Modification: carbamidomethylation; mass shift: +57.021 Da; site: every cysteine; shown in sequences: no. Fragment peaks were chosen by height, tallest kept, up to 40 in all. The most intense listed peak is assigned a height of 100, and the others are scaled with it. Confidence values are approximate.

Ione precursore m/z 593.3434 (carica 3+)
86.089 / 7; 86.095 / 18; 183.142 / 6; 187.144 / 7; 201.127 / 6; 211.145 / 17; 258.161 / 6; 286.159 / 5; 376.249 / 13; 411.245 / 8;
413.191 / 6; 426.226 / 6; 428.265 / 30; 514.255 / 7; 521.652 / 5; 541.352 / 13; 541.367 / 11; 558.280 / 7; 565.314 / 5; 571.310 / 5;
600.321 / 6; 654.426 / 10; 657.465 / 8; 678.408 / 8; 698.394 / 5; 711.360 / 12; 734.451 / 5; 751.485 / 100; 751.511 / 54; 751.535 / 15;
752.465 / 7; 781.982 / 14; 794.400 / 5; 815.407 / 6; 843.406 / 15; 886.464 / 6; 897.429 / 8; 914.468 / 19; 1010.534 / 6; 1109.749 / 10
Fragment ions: {"428.265": "y4", "541.352": "y5 +L", "654.426": "y6 +I", "751.485": "y7 +P", "376.249": "y7²⁺", "286.159": "b2 +WV", "843.406": "b8", "411.245": "y4-NH3", "734.451": "y7-NH3", "711.360": "b7-H2O", "897.429": "b9-NH3", "258.161": "a2", "815.407": "a8", "211.145": "internal LP", "86.095": "immonium L/I"}
Candidate peptides:
- WVDGGLTNALPILPVGR: 90%
Modified residues: none
Theoretical neutral mass: 1776.9887 Da
Mass error: +11.1 ppm
Protein: Patatin-like phospholipase domain-containing protein 4 (PNPLA4, P41247)
Position in protein: 161-177
Taxon: Homo sapiens
Precursor neutral mass: 1777.008 Da

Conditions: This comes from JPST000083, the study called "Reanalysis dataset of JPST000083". Taxon: Homo sapiens. Protease used: trypsin. Measured on TripleTOF 5600.